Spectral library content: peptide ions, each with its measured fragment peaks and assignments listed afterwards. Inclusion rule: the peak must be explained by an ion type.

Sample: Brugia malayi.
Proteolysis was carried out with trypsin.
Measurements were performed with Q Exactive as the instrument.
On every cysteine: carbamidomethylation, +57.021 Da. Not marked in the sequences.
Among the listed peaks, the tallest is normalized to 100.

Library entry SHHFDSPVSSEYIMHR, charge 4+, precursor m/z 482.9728
102.055 39 imm E
110.071 96 imm H
120.081 69 imm F
136.075 100 imm Y
147.076 13 internal SS-28
157.061 11 internal SS-18
158.092 10 y1-17
169.133 33 internal PV-28
175.071 10 internal SS
175.118 54 y1
189.087 7 internal SE-28
197.128 9 internal PV
217.081 13 internal SE
225.098 32 b2
257.139 7 internal HF-28
269.106 11 internal MH
275.124 10 internal HH
278.654 6 y4^2
285.134 11 internal HF
286.103 20 internal SSE-18
295.151 12 y2-17
304.113 7 internal SSE
312.177 31 y2
312.629 26 b5^2
344.146 32 b3-18
347.139 8 b6-18^2
356.144 18 b6^2
360.185 10 y5^2
362.156 38 b3
395.665 21 b7-18^2
400.160 11 internal HFD
404.671 32 b7^2
406.868 13 y10^3
426.190 9 y3-17
443.217 76 y3
454.205 12 b8^2
468.222 8 y7^2
478.467 8 prec-18^4
511.738 21 y8^2
556.301 47 y4
561.272 12 y9^2
596.752 14 b11-18^2
605.755 6 b11^2
609.796 9 y10^2
624.249 13 b5
693.272 23 b6-18
711.284 28 b6
719.363 37 y5
848.406 10 y6
935.432 8 y7
1022.465 15 y8
Estimated probability: 99%

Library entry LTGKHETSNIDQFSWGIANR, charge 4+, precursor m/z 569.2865
101.071 18 imm Q
102.055 7 imm E
110.071 23 imm H
112.087 6 imm R-17
120.080 100 imm F
143.117 17 internal GI-28
158.092 11 y1-17
159.091 95 imm W
171.112 6 internal GI
175.118 33 y1
186.123 5 internal GK
187.143 10 a2
202.081 5 internal SN
215.138 10 b2
244.091 8 internal DQ
244.106 7 internal WG
246.122 6 internal SW-28
267.108 9 internal HE
272.134 11 y2-17
274.118 9 internal SW
343.170 10 y3-17
350.180 15 y6-17^2
360.197 39 y3
473.280 17 y4
530.302 100 y5
541.281 6 b10^2
598.795 16 b11^2
662.824 29 b12^2
716.380 32 y6
736.359 8 b13^2
736.859 13 b13^2 isotope
771.365 16 b14-17^2
779.874 11 b14^2
780.375 16 b14^2 isotope
803.412 20 y7
1196.576 8 b11
Estimated probability: 99%

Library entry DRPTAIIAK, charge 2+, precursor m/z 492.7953
101.108 4 imm K
112.087 4 imm R-17
129.102 81 y1-18
130.086 59 y1-17
147.113 75 y1
171.113 5 internal PT-28
181.097 8 internal PT-18
199.108 8 internal PT
200.139 18 y2-18
201.123 9 y2-17
218.150 65 y2
252.134 11 internal PTA-18
255.108 45 b2-17
270.145 12 internal PTA
272.135 27 b2
331.234 9 y3
357.231 4 y7^2
383.228 5 internal PTAI
384.224 4 b7^2
426.245 5 internal RPTA
435.281 39 y8^2
452.225 5 b4-18
470.236 6 b4
484.278 4 prec-17^2
513.278 37 a5
524.246 7 b5-17
541.272 90 b5
626.361 73 a6
654.356 100 b6
713.452 8 y7
739.445 39 a7
767.440 42 b7
810.482 21 a8
838.476 28 b8
Estimated probability: 99%

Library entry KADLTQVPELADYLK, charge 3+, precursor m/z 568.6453
101.071 37 imm Q
129.102 55 y1-18
130.086 16 y1-17
136.076 50 imm Y
147.113 30 y1
182.128 7 b2-18
183.112 7 b2-17
185.128 9 internal LA
187.071 8 internal AD
197.128 8 internal VP
199.107 37 internal PE-28
200.139 7 b2
212.102 7 internal TQ-18
215.138 10 internal LT
227.102 58 internal PE
230.113 8 internal TQ
256.147 18 b5-18^2
260.196 7 y2
298.138 7 b3-17
300.155 16 internal ADL
315.165 14 b3
320.176 23 b6-18^2
340.185 16 internal PEL
423.259 20 y3
428.249 13 b4
474.754 85 y8^2
511.286 28 b5-18
526.249 22 internal PELAD
529.296 13 b5
609.322 15 y5
639.341 6 b6-18
657.355 74 b6
722.409 25 y6
738.411 8 b7-18
756.425 42 b7
851.445 15 y7
948.501 100 y8
Estimated probability: 99%